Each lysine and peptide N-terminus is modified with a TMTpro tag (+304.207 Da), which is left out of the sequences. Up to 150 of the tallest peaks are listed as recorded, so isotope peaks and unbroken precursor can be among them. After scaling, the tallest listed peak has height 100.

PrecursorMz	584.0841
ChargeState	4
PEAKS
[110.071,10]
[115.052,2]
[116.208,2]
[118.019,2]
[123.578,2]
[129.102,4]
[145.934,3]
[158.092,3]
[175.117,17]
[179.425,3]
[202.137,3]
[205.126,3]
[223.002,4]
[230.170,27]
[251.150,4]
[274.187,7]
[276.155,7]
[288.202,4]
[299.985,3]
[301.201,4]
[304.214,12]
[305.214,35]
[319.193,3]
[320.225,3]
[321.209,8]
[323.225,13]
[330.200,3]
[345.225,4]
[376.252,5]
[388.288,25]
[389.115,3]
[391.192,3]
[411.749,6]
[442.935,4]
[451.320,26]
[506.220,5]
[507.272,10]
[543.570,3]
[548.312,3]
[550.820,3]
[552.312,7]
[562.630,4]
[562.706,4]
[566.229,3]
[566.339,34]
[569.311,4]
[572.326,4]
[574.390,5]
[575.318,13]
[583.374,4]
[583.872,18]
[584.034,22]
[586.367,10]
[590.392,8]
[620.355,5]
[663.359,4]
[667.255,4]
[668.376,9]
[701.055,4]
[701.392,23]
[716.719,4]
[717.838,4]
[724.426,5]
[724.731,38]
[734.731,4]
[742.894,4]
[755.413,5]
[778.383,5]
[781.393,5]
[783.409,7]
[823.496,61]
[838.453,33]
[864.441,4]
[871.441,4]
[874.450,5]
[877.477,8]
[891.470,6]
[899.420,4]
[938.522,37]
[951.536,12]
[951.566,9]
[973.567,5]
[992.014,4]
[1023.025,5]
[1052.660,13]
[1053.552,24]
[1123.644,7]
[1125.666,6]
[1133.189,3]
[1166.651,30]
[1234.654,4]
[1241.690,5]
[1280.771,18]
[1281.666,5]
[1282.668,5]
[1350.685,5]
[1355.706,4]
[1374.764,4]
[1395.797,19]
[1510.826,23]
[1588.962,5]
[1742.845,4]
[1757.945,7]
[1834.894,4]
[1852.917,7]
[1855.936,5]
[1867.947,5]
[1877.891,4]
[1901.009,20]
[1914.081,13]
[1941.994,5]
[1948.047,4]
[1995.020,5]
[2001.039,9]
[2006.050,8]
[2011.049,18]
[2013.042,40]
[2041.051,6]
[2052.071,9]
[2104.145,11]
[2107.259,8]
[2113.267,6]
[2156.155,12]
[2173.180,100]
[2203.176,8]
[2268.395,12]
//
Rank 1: DSIKLDDDSERK
Reliability: almost certain, 99%
Modified residues: only the fixed ones
Chemical formula: C81[13C]21H172N20[15N]6O34
Matched intensity: 25%
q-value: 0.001
Source protein: Cullin-associated NEDD8-dissociated protein 1 (Cand1, Q6ZQ38)
Position in protein: 37-48
Observed mass: 2332.307 Da
Order taken from the database: L5-D6, S9-E10
Fragment annotation: y2^2 (304.214) | cleaved tag (305.214) | y1 (451.320) | b2 (507.272) | y2-NH3 (590.392) | b3 (620.355) | y4 (823.496) | y5 (938.522) | b4 (1052.660) | y6 (1053.552) | b6 (1280.771) | y8 (1281.666) | y8 iso1 (1282.668) | b7 (1395.797) | b8 (1510.826) | y11 (1914.081)

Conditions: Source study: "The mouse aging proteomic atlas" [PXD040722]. The sample is from Mus musculus. The sample: strain: C57BL/6J; genotype: wild type; mixed in run: ages 6, 15, 24 and 30 months. Digestion protease: trypsin. MS instrument: Orbitrap Fusion Lumos.